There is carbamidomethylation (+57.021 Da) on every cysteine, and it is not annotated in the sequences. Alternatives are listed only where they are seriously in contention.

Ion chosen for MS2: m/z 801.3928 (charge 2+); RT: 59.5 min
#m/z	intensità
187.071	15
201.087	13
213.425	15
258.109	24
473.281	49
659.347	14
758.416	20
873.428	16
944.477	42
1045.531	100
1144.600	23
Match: EAAGEVTADVADGGLAR
ID confidence: 0.99
Lower-ranked matches: none
Theoretical neutral mass: 1600.7693 Da; Precursor error: +1.1 ppm; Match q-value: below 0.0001; Measured neutral mass: 1600.771 Da
Peak identities:
* 187.071 = int(GE)
* 201.087 = b2
* 258.109 = int(AGE)
* 473.281 = y5
* 659.347 = y7
* 758.416 = y8
* 873.428 = y9
* 944.477 = y10
* 1045.531 = y11
* 1144.600 = y12

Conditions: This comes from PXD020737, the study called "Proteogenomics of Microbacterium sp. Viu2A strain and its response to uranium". The sample was sourced from Microbacterium sp. Sample conditions: strain: Viu2A. Digestion: trypsin. Spectra were acquired on Q Exactive HF.